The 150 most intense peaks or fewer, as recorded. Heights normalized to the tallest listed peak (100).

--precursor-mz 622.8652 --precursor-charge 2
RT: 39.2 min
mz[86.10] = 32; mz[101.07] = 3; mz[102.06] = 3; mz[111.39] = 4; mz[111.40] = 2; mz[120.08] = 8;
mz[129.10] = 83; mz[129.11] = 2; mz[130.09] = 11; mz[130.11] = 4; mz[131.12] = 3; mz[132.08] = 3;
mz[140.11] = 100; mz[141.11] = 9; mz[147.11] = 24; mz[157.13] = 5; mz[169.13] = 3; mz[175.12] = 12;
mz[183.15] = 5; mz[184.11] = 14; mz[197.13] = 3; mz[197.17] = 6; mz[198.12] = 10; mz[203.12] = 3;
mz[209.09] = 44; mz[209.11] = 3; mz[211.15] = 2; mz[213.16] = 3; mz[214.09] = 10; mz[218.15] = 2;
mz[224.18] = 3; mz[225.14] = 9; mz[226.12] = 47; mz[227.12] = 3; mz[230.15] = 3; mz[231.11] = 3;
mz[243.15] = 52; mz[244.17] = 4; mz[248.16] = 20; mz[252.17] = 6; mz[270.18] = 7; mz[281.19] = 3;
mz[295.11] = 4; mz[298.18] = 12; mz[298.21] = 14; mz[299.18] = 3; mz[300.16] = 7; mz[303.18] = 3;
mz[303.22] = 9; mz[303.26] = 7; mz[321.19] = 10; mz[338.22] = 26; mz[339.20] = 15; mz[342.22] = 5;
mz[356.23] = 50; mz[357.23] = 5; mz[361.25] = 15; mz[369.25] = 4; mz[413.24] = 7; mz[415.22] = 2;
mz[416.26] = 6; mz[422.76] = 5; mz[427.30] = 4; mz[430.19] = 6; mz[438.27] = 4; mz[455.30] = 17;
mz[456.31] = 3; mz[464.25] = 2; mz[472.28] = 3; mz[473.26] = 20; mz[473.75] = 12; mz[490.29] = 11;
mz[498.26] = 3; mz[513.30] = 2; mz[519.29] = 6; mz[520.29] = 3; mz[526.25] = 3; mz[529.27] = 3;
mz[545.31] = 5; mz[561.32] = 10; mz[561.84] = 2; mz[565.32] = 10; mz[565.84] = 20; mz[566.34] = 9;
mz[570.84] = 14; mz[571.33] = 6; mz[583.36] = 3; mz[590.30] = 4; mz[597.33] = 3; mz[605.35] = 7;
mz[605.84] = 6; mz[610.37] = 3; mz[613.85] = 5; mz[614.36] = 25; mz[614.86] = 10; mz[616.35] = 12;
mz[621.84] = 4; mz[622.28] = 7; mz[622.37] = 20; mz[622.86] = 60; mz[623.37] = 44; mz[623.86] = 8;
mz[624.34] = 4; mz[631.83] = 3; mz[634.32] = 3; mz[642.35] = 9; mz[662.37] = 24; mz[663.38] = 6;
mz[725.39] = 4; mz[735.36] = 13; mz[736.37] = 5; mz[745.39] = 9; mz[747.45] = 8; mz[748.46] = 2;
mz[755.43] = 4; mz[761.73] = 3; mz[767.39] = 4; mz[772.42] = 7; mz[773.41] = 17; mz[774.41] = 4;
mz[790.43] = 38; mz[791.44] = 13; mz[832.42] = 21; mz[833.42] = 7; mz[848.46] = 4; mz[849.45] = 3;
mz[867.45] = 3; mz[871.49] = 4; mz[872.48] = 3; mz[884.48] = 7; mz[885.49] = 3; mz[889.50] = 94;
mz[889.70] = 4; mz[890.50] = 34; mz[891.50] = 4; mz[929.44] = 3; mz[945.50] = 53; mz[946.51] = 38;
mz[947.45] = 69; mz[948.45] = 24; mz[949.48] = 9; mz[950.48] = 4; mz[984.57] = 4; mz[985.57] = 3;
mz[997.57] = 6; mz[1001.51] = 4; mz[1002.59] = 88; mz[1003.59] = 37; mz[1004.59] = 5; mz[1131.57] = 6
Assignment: NKLVQTAELTK (very strong, 99%)
Theoretical neutral mass: 1243.7136 Da; Error: +1.8 ppm; Matched intensity: 55%; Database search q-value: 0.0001; Protein's organism: Homo sapiens; Measured neutral mass: 1243.716 Da; Order not fixed by the main ion series: none
Assignments: 147.11 y1 | 248.16 y2 | 361.25 y3 | 490.29 y4 | 561.32 y5 | 662.37 y6 | 790.43 y7 | 889.50 y8 | 1002.59 y9 | 565.84 y10++ | 243.15 b2 | 356.23 b3 | 455.30 b4 | 583.36 b5 | 884.48 b8 | 997.57 b9 | 129.10 y1-H2O | 130.09 y1-NH3 | 230.15 y2-H2O | 472.28 y4-H2O | 772.42 y7-H2O | 773.41 y7-NH3 | 871.49 y8-H2O | 872.48 y8-NH3 | 984.57 y9-H2O | 225.14 b2-H2O | 226.12 b2-NH3 | 338.22 b3-H2O | 339.20 b3-NH3 | 438.27 b4-NH3 | 427.30 a4 | 613.85 p-H2O++ | 614.36 p-NH3++ | 622.86 p++ | 213.16 LV internal | 415.22 TAEL internal | 430.19 QTAE internal | 86.10 Imm-L/I | 101.07 Imm-Q | 102.06 Imm-E | 130.11 y1-H2O isotope | 227.12 b2-NH3 isotope | 357.23 b3 isotope | 456.31 b4 isotope | 566.34 y10++ isotope | 614.86 p-NH3++ isotope | 623.37 p++ isotope | 663.38 y6 isotope | 774.41 y7-NH3 isotope | 791.44 y7 isotope | 885.49 b8 isotope | 890.50 y8 isotope | 891.50 y8 2nd isotope | 985.57 y9-H2O isotope | 1003.59 y9 isotope | 1004.59 y9 2nd isotope

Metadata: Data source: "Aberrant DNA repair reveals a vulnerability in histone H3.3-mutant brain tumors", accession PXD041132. Species: Homo sapiens. Recorded for this sample: strain: U2OS; material: cells (histone gel bands from total extract). Proteolysis: trypsin. Tandem mass spectra were obtained on Q Exactive HF by means of HCD fragmentation.